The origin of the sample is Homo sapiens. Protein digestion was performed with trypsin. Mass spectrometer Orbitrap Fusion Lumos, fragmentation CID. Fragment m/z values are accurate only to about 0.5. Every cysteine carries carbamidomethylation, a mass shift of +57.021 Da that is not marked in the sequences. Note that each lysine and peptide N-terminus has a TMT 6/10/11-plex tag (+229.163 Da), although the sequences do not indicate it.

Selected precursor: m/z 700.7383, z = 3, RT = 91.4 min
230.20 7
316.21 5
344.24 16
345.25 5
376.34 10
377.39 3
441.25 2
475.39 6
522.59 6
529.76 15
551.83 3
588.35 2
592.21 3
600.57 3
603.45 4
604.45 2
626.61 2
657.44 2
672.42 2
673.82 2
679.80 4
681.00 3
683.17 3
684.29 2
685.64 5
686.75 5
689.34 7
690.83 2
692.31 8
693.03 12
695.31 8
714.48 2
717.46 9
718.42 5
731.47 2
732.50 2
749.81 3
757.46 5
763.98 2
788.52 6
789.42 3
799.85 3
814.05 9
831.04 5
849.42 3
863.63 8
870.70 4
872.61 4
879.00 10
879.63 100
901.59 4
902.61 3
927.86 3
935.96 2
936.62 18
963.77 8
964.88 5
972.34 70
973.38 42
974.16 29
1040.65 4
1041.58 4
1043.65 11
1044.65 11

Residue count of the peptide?
A total of 15 residues.

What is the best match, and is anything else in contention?
NPFEAIRPGSAQQVK
ID confidence: 99%

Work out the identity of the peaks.
376.34	y1
475.39	y2
603.45	y3
731.47	y4
1043.65	y8
600.57	y9²⁺
692.31	y11²⁺
879.00	y14²⁺
344.24	b1
441.25	b2
588.35	b3
717.46	b4
788.52	b5
901.59	b6
529.76	b7²⁺
1040.65	b7-NH3
316.21	a1
377.39	y1 iso1
604.45	y3 iso1
718.42	b4 iso1
789.42	b5 iso1

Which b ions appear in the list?
b1, b2, b3, b4, b5, b6 and b7.

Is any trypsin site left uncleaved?
No missed sites.